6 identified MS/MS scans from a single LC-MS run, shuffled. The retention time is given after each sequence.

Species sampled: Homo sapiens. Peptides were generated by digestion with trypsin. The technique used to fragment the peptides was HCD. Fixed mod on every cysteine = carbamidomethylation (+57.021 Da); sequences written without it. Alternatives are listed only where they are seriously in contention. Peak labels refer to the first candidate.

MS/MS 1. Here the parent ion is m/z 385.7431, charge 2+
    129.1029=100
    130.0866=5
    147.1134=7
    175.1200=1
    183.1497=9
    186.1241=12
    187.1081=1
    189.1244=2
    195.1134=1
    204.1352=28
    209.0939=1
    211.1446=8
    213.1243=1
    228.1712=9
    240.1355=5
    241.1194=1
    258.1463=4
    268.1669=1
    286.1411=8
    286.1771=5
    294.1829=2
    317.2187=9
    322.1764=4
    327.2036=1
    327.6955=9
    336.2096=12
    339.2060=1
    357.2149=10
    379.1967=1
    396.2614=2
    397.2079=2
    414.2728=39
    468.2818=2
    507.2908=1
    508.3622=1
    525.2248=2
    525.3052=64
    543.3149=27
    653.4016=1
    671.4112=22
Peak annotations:
147.1134	y1 +K
204.1352	y2 +G
317.2187	y3 +I
414.2728	y4 +P
543.3149	y5 +E
671.4112	y6 +K
336.2096	y6^2
228.1712	b2 +VK
357.2149	b3 +E
129.1029	y1-H2O
130.0866	y1-NH3
186.1241	y2-H2O
187.1081	y2-NH3
396.2614	y4-H2O
525.3052	y5-H2O
653.4016	y6-H2O
327.2036	y6-H2O^2
327.6955	y6-NH3^2
211.1446	b2-NH3
339.2060	b3-H2O
240.1355	internal KE-H2O
258.1463	internal KE
268.1669	internal PIG
397.2079	internal EPIG
468.2818	internal KEPI
Proposed peptide: VKEPIGK (99%)
tR = 20.2 min

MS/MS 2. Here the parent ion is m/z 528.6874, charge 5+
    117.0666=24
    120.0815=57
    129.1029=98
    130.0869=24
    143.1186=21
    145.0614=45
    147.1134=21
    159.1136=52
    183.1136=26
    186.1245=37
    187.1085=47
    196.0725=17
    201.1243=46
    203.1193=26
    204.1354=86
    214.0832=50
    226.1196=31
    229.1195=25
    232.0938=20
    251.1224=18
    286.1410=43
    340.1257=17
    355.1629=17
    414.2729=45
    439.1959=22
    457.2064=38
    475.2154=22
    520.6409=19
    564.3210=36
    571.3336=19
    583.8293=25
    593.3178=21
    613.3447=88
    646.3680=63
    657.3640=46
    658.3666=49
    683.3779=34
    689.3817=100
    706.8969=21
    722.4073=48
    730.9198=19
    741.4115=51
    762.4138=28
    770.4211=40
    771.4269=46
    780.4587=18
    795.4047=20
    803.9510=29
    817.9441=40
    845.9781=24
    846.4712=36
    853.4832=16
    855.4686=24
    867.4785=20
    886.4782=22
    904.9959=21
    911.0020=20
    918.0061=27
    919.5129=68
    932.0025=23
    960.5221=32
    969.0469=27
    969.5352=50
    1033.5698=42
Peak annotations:
147.1134	y1 +K
204.1354	y2 +G
159.1136	y3^2 +I
414.2729	y4 +P
730.9198	y12^2
780.4587	y13^2 +V
520.6409	y13^3
845.9781	y14^2 +M
564.3210	y14^3
919.5129	y15^2 +F
613.3447	y15^3
969.0469	y16^2 +V
646.3680	y16^3
1033.5698	y17^2 +E
689.3817	y17^3
722.4073	y18^3 +V
741.4115	y19^3 +G
770.4211	y20^3 +S
187.1085	b2 +VS
475.2154	b6
129.1029	y1-H2O
130.0869	y1-NH3
186.1245	y2-H2O
911.0020	y15-NH3^2
226.1196	b3-H2O
457.2064	b6-H2O
117.0666	internal SG-CO
145.0614	internal SG
201.1243	internal VE-CO
214.0832	internal SGS-H2O
229.1195	internal VE
232.0938	internal SGS
286.1410	internal GVE
120.0815	imm(F)
Proposed peptide: VSGSSGVEVFMVYNRTRVKEPIGK (99%)
tR = 42.1 min

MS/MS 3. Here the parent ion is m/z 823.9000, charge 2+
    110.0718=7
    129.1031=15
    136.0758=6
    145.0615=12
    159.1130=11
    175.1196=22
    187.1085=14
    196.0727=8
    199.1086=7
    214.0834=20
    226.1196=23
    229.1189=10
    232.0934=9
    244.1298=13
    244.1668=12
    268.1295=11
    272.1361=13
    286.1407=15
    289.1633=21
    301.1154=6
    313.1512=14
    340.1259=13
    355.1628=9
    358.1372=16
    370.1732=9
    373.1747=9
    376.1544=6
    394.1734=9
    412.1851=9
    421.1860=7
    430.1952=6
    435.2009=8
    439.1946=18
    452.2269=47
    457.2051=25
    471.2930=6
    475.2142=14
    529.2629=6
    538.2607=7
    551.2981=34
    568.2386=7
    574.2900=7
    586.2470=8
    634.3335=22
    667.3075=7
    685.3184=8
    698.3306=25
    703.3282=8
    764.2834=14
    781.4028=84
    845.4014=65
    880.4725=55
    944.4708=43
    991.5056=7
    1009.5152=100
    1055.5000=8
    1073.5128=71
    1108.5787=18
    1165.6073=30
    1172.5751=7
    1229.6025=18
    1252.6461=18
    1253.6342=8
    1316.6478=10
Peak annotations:
175.1196	y1 +R
289.1633	y2 +N
452.2269	y3 +Y
551.2981	y4 +V
698.3306	y5 +M[Oxidation]
845.4014	y6 +F
944.4708	y7 +V
1073.5128	y8 +E
1172.5751	y9 +V
1229.6025	y10 +G
187.1085	b2 +VS
244.1298	b3 +G
475.2142	b6 +SSG
574.2900	b7 +V
703.3282	b8 +E
272.1361	y2-NH3
435.2009	y3-NH3
634.3335	y5-CH4SO
781.4028	y6-CH4SO
880.4725	y7-CH4SO
1009.5152	y8-CH4SO
1055.5000	y8-H2O
1108.5787	y9-CH4SO
1165.6073	y10-CH4SO
226.1196	b3-H2O
313.1512	b4-H2O
457.2051	b6-H2O
685.3184	b8-H2O
159.1130	a2
145.0615	internal SG
214.0834	internal SGS-H2O
229.1189	internal VE
232.0934	internal SGS
268.1295	internal GVE-H2O
286.1407	internal GVE
373.1747	internal SGVE
136.0758	imm(Y)
Proposed peptide: VSGSSGVEVFM[Oxidation]VYNR (99%)
tR = 41.8 min

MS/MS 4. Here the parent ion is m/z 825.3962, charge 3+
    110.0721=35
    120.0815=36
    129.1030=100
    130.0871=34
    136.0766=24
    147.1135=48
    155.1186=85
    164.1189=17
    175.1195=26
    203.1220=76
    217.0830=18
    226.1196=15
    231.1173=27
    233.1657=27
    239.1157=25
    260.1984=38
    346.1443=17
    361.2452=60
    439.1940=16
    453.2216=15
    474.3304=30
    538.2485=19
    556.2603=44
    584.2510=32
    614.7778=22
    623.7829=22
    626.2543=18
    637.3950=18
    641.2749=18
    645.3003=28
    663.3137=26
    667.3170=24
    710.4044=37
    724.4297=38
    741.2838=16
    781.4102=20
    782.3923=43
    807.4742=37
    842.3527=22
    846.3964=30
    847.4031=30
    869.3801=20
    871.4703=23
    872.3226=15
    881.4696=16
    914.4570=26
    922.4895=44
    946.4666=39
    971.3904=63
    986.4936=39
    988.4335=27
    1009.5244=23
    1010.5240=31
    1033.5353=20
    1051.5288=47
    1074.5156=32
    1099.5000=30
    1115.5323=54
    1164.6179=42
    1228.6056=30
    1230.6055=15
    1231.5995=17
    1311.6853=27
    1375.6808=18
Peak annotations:
147.1135	y1 +K
260.1984	y2 +L
361.2452	y3 +T
474.3304	y4 +L
637.3950	y5 +Y
724.4297	y6 +S
871.4703	y7 +M[Oxidation]
986.4936	y8 +D
1115.5323	y9 +E
1228.6056	y10 +L
1375.6808	y11 +F
231.1173	b2 +VM
346.1443	b3 +D
584.2510	b5 +TH
641.2749	b6 +G
842.3527	b8 +SN
971.3904	b9 +E
1099.5000	b10 +K
623.7829	b11^2 +F
129.1030	y1-H2O
130.0871	y1-NH3
922.4895	y8-CH4SO
1051.5288	y9-CH4SO
1164.6179	y10-CH4SO
1311.6853	y11-CH4SO
614.7778	b11-H2O^2
203.1220	a2
556.2603	a5
217.0830	internal DT
239.1157	internal TH
110.0721	imm(H)
120.0815	imm(F)
136.0766	imm(Y)
Proposed peptide: VMDTHGSNEKFLEDM[Oxidation]SYLTLK (99%)
tR = 43.0 min

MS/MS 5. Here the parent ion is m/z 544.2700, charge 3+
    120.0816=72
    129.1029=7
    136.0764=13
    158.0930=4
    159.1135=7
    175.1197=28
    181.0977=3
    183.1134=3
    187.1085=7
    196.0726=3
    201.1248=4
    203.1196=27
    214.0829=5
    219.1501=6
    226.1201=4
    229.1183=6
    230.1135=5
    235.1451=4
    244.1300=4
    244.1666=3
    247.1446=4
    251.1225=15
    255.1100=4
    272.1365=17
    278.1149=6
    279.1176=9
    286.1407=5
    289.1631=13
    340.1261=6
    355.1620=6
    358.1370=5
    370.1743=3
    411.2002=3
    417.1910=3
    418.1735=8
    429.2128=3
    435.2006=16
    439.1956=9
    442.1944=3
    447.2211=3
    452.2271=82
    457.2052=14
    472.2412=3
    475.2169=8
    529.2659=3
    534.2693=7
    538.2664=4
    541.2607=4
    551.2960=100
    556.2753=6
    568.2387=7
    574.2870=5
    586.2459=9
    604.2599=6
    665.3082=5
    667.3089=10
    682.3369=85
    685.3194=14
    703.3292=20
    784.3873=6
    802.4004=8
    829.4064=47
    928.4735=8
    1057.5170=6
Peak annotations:
175.1197	y1 +R
289.1631	y2 +N
452.2271	y3 +Y
551.2960	y4 +V
682.3369	y5 +M
829.4064	y6 +F
928.4735	y7 +V
1057.5170	y8 +E
529.2659	y8^2
187.1085	b2 +VS
244.1300	b3 +G
475.2169	b6 +SSG
574.2870	b7 +V
703.3292	b8 +E
802.4004	b9 +V
158.0930	y1-NH3
272.1365	y2-NH3
435.2006	y3-NH3
534.2693	y4-NH3
665.3082	y5-NH3
226.1201	b3-H2O
457.2052	b6-H2O
556.2753	b7-H2O
685.3194	b8-H2O
784.3873	b9-H2O
159.1135	a2
447.2211	a6
538.2664	precursor-H2O^3
201.1248	internal VE-CO
219.1501	internal VF-CO
229.1183	internal VE
247.1446	internal VF
251.1225	internal FM-CO
278.1149	internal YN
279.1176	internal FM
286.1407	internal GVE
120.0816	imm(F)
136.0764	imm(Y)
Proposed peptide: VSGSSGVEVFMVYNR (99%)
tR = 52.2 min

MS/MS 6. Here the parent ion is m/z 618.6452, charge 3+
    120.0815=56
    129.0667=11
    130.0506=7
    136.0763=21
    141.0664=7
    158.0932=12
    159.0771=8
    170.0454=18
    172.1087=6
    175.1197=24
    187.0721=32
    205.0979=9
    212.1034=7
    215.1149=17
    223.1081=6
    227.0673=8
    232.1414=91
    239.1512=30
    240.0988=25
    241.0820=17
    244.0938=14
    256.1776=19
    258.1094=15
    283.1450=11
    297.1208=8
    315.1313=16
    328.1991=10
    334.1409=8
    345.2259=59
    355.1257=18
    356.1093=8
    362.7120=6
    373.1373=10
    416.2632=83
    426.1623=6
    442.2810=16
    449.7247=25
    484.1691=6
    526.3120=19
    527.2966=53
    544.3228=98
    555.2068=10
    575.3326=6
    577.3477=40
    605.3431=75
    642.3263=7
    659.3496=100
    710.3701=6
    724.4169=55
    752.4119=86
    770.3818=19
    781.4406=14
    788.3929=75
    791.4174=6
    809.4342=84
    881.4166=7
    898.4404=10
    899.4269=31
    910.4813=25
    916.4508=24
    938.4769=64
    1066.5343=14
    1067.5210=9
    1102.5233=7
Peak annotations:
175.1197	y1 +R
232.1414	y2 +G
345.2259	y3 +L
416.2632	y4 +A
544.3228	y5 +Q
659.3496	y6 +D
788.3929	y7 +E
916.4508	y8 +Q
1102.5233	y10 +GE
256.1776	b2 +VR
442.2810	b4 +VS
605.3431	b5 +Y
752.4119	b6 +F
809.4342	b7 +G
938.4769	b8 +E
1066.5343	b9 +Q
158.0932	y1-NH3
215.1149	y2-NH3
328.1991	y3-NH3
527.2966	y5-NH3
642.3263	y6-NH3
770.3818	y7-H2O
898.4404	y8-H2O
899.4269	y8-NH3
449.7247	y8-H2O^2
239.1512	b2-NH3
791.4174	b7-H2O
577.3477	a5
724.4169	a6
781.4406	a7
910.4813	a8
159.0771	internal GE-CO
187.0721	internal GE
205.0979	internal FG
240.0988	internal EQ-H2O
244.0938	internal DQ
258.1094	internal EQ
297.1208	internal GEQ-H2O
315.1313	internal GEQ
334.1409	internal FGE
355.1257	internal QED-H2O
373.1373	internal QED
120.0815	imm(F)
136.0763	imm(Y)
Proposed peptide: VRVSYFGEQEDQALGR (99%)
tR = 37.9 min